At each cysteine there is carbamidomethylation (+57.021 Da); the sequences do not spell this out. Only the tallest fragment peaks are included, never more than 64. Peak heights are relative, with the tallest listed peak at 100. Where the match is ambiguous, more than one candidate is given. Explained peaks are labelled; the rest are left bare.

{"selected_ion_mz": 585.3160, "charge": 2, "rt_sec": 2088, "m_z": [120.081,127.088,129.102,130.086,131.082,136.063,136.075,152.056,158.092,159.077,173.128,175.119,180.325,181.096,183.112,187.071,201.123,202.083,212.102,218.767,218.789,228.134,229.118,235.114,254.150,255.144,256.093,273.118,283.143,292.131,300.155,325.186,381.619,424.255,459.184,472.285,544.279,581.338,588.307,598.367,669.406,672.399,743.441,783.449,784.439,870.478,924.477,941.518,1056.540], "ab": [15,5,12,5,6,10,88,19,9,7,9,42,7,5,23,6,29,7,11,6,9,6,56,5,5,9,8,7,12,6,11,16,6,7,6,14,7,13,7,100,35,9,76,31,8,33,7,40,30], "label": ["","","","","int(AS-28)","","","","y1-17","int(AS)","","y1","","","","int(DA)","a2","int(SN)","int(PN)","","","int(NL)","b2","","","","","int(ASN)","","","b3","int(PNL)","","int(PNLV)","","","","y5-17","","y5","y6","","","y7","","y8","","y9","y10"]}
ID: IDASNAPNLVR
Chance of being right: 99%
Mass error: -2.2 ppm
Bond coverage: 7 of 10
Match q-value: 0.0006
Protein match: Uncharacterized protein (PROFUN_04084, A0A2P6NJF1)
Organism: Planoprotostelium fungivorum
Neutral mass: 1168.617 Da
Order not fixed by the main ion series: P7-V10

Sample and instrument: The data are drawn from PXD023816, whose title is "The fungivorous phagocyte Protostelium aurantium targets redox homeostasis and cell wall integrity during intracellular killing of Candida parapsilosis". The study's record names Lodderomyces parapsilosis and Planoprotostelium fungivorum. The sample: material: amoeba trophozoite cytoplasmic granules; medium: 2 mM phosphate buffer with Candida parapsilosis as food; extract: 2% acetic acid extract of membrane pellet, 10 kDa concentrated. Proteins were subjected to digestion with trypsin. Source instrument: Q Exactive HF.